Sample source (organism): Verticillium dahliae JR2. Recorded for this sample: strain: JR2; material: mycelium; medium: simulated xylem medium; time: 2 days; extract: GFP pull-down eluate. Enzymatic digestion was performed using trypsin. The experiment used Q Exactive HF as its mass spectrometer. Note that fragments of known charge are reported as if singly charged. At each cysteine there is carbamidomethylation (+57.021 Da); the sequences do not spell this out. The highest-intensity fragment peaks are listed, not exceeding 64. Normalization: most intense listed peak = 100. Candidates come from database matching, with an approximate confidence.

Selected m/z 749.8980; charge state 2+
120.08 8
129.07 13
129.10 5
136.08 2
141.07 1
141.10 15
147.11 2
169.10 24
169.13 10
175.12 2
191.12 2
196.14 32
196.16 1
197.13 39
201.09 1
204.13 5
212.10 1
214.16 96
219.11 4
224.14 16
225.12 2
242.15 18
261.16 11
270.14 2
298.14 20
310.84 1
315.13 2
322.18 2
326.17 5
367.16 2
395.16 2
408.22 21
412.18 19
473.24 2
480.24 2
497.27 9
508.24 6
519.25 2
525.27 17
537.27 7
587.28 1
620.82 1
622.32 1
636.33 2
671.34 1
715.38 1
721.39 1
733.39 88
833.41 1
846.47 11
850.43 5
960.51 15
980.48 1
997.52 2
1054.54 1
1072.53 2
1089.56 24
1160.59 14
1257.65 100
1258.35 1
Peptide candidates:
#1 QIPAENLPVEFGGK (prob. 99%)
Error: -0.9 ppm
Explained intensity: 86%
Bond coverage: 11 of 13
Interpreted peaks: 120.08 (imm(F)) | 129.10 (y1-H2O) | 141.10 (int(PA-CO)) | 147.11 (y1) | 169.10 (int(PA)) | 169.13 (int(PV-CO)) | 197.13 (int(PV)) | 201.09 (int(AE)) | 204.13 (y2) | 214.16 (a2) | 224.14 (b2-H2O) | 225.12 (b2-NH3) | 242.15 (b2) | 261.16 (y3) | 298.14 (int(PAE)) | 315.13 (int(AEN)) | 322.18 (b3-NH3) | 326.17 (int(PVE)) | 408.22 (y4) | 412.18 (int(PAEN)) | 473.24 (int(PVEF)) | 519.25 (y5-H2O) | 525.27 (int(PAENL)) | 537.27 (y5) | 587.28 (int(PVEFGG)) | 620.82 (y12-NH3++) | 622.32 (int(PAENLP)) | 715.38 (y7-H2O) | 733.39 (y7) | 846.47 (y8) | 960.51 (y9) | 1072.53 (y10-NH3) | 1089.56 (y10) | 1160.59 (y11) | 1257.65 (y12)